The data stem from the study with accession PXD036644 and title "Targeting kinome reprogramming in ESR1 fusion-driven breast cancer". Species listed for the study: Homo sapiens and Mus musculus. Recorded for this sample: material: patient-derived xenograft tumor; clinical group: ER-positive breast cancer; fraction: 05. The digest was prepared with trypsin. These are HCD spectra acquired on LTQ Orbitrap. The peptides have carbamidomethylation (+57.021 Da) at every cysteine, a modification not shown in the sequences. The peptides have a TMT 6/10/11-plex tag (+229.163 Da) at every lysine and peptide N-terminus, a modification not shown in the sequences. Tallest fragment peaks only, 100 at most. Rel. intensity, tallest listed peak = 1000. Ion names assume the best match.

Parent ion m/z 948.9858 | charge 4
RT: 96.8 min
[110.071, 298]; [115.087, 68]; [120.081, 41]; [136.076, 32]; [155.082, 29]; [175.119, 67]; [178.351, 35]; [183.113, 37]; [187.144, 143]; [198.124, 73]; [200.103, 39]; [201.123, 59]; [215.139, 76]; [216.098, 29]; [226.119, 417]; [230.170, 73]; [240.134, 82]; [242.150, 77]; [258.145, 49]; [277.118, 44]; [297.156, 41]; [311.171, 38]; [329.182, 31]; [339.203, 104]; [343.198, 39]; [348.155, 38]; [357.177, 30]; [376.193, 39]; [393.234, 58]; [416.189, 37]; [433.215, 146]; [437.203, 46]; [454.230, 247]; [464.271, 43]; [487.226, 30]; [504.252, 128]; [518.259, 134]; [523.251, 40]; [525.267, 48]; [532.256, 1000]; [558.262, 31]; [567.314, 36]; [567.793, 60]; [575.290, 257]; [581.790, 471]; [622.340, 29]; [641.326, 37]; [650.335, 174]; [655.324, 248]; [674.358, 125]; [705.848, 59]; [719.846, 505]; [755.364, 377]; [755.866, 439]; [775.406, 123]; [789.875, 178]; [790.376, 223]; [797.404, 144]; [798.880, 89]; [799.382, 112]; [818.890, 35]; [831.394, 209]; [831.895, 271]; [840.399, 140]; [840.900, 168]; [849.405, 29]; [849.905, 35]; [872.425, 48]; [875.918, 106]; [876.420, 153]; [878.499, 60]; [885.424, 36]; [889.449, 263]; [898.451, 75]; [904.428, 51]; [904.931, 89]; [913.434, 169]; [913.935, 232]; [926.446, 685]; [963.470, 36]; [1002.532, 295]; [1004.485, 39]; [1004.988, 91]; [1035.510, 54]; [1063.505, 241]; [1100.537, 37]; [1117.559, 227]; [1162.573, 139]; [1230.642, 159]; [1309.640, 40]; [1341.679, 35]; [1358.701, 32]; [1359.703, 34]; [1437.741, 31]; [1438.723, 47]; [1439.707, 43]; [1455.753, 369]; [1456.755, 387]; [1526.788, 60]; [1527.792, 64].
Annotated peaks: 110.071 (H immonium), 120.081 (F immonium), 136.076 (Y immonium), 175.119 (y1), 183.113 (internal VT-H2O), 187.144 (internal TL-CO), 198.124 (internal PQ-CO), 200.103 (internal QA), 201.123 (internal VT), 215.139 (internal TL), 216.098 (internal NT), 226.119 (internal PQ), 230.170 (tag ion), 240.134 (internal GVT-H2O), 242.150 (internal LQ), 258.145 (internal GVT), 277.118 (internal EF), 297.156 (internal QAP), 311.171 (internal INT-H2O), 329.182 (internal INT), 339.203 (internal PQL), 343.198 (internal TLQ), 348.155 (internal FEA), 357.177 (internal QLD), 376.193 (y4), 393.234 (b1), 416.189 (y5-NH3), 433.215 (y5), 454.230 (internal PQLD), 464.271 (b2), 487.226 (y6-NH3), 504.252 (y6), 523.251 (b7-H2O++), 532.256 (b7++), 558.262 (y7-NH3), 567.314 (internal PQLDI), 575.290 (y7), 581.790 (b8++), 622.340 (a4), 650.335 (b4), 655.324 (b9++), 674.358 (y8), 719.846 (b10++), 755.364 (b11++), 755.866 (b11++ iso1), 775.406 (y9), 789.875 (b12-H2O++), 790.376 (b12-H2O++ iso1), 797.404 (b5), 798.880 (b12++), 799.382 (b12++ iso1), 840.399 (b13-H2O++), 840.900 (b13-H2O++ iso1), 849.405 (b13++), 849.905 (b13++ iso1), 872.425 (y10-NH3), 875.918 (b14-H2O++), 876.420 (b14-H2O++ iso1), 889.449 (y10), 898.451 (a6), 904.428 (b15-H2O++), 904.931 (b15-H2O++ iso1), 913.434 (b15++), 913.935 (b15++ iso1), 926.446 (b6), 1002.532 (y11), 1004.485 (b17-H2O++), 1004.988 (b17-H2O++ iso1), 1035.510 (a7), 1063.505 (b7), 1100.537 (y12-NH3), 1117.559 (y12), 1162.573 (b8), 1230.642 (y13), 1309.640 (b9), 1341.679 (y14-NH3), 1358.701 (y14), 1359.703 (y14 iso1), 1437.741 (y15-H2O), 1438.723 (y15-NH3), 1455.753 (y15), 1456.755 (y15 iso1), 1526.788 (y16), 1527.792 (y16 iso1)
ID: YAGEFEHVFEASTAGVTLQAPQLDINTVAAGGGSR
Reliability: 0.90
Other possibilities: none close
Modified residues: only the fixed ones
Formula: C164[13C]4H259N44[15N]O55
Calculated mass: 3791.8958 Da
Precursor error: +4.8 ppm
Explained intensity: 91%
Bonds covered: 27 of 34
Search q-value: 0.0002